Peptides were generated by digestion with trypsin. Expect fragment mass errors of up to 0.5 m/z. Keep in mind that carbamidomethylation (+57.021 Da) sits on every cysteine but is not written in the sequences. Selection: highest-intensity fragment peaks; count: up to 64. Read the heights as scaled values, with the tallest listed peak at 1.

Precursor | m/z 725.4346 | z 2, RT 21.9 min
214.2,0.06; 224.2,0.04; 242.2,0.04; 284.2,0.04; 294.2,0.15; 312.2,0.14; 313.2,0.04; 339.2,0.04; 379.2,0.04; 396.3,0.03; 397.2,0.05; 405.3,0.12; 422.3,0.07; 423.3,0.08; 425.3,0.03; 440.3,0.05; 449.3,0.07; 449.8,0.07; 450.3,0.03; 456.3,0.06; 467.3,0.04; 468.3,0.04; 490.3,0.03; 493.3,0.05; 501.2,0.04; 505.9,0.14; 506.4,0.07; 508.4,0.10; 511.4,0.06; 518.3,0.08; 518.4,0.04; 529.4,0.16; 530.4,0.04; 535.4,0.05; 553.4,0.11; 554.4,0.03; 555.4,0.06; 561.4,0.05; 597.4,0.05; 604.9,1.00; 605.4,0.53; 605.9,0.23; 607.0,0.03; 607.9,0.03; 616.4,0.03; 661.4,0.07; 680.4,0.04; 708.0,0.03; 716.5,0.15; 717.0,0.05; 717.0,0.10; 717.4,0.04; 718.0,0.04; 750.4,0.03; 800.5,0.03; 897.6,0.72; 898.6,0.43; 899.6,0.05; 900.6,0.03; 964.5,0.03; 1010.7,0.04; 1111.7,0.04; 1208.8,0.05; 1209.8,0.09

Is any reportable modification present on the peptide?
No, nothing to report.

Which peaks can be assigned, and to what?
y5 at 529.4, y6 at 616.4, y8 at 800.5, y9 at 897.6, y9²⁺ at 449.3, y10 at 1010.7, y10²⁺ at 505.9, y11 at 1111.7, y12 at 1208.8, y12²⁺ at 604.9, y13²⁺ at 661.4, b2 at 242.2, b3 at 339.2, b4 at 440.3, b5 at 553.4, y5-H2O at 511.4, b2-H2O at 224.2, b4-H2O at 422.3, b4-NH3 at 423.3, b5-H2O at 535.4, a2 at 214.2, parent-H2O²⁺ at 716.5, y5 13C at 530.4, b5 13C at 554.4, y9 13C at 898.6

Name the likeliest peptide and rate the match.
QIPTIPALSPLTAK
How sure: 99%

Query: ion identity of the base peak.
The identity of the m/z 604.9 peak is y12²⁺: the last 12 residues (PTIPALSPLTAK), charge 2+.